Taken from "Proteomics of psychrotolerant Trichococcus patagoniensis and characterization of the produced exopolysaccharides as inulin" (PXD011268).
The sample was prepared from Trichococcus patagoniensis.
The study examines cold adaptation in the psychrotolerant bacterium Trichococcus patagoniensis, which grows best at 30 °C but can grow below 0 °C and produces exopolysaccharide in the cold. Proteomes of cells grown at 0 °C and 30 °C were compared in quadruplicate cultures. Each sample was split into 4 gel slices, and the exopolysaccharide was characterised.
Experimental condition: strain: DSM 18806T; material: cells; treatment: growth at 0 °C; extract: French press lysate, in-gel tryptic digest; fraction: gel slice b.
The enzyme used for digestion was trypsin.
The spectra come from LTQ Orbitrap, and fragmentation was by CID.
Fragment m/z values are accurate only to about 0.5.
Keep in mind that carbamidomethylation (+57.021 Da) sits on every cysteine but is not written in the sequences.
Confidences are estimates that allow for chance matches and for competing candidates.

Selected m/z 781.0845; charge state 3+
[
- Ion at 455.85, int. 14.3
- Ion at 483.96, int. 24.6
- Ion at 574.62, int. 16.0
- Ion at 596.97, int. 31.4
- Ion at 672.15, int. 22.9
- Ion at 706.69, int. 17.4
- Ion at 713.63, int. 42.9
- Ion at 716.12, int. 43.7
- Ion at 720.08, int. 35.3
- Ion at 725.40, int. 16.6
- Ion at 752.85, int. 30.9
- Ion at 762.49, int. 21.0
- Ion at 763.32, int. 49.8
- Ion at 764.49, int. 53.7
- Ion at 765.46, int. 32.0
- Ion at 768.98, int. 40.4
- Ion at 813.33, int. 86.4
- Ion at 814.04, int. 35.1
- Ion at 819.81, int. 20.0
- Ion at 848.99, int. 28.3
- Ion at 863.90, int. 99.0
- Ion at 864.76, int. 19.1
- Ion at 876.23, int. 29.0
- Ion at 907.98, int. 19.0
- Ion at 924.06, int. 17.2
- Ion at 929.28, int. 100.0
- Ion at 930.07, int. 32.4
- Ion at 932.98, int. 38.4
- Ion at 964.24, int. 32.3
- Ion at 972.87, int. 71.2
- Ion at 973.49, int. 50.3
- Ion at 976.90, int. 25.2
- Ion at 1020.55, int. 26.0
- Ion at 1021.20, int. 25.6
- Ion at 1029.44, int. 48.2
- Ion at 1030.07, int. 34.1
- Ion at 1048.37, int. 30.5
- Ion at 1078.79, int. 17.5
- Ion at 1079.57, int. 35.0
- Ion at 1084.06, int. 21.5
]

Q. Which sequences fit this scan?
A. AIVLSMTPAERENPELLSQSR (99%)

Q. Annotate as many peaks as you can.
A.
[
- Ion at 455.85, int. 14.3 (unassigned)
- Ion at 483.96, int. 24.6 (b5)
- Ion at 574.62, int. 16.0 (unassigned)
- Ion at 596.97, int. 31.4 (unassigned)
- Ion at 672.15, int. 22.9 (unassigned)
- Ion at 706.69, int. 17.4 (b13++)
- Ion at 713.63, int. 42.9 (unassigned)
- Ion at 716.12, int. 43.7 (b7)
- Ion at 720.08, int. 35.3 (unassigned)
- Ion at 725.40, int. 16.6 (unassigned)
- Ion at 752.85, int. 30.9 (unassigned)
- Ion at 762.49, int. 21.0 (unassigned)
- Ion at 763.32, int. 49.8 (unassigned)
- Ion at 764.49, int. 53.7 (unassigned)
- Ion at 765.46, int. 32.0 (unassigned)
- Ion at 768.98, int. 40.4 (unassigned)
- Ion at 813.33, int. 86.4 (b8 or y14++)
- Ion at 814.04, int. 35.1 (unassigned)
- Ion at 819.81, int. 20.0 (b15++)
- Ion at 848.99, int. 28.3 (unassigned)
- Ion at 863.90, int. 99.0 (y15++)
- Ion at 864.76, int. 19.1 (unassigned)
- Ion at 876.23, int. 29.0 (b16++)
- Ion at 907.98, int. 19.0 (unassigned)
- Ion at 924.06, int. 17.2 (b17-H2O++)
- Ion at 929.28, int. 100.0 (y8 or y16++)
- Ion at 930.07, int. 32.4 (unassigned)
- Ion at 932.98, int. 38.4 (b17++)
- Ion at 964.24, int. 32.3 (unassigned)
- Ion at 972.87, int. 71.2 (y17++)
- Ion at 973.49, int. 50.3 (unassigned)
- Ion at 976.90, int. 25.2 (b18++)
- Ion at 1020.55, int. 26.0 (y18-H2O++)
- Ion at 1021.20, int. 25.6 (unassigned)
- Ion at 1029.44, int. 48.2 (y18++)
- Ion at 1030.07, int. 34.1 (unassigned)
- Ion at 1048.37, int. 30.5 (unassigned)
- Ion at 1078.79, int. 17.5 (y19++)
- Ion at 1079.57, int. 35.0 (unassigned)
- Ion at 1084.06, int. 21.5 (b20++)
]

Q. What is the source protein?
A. Signal recognition particle protein (ffh, A0A2T5IAF9), residues 378 to 398.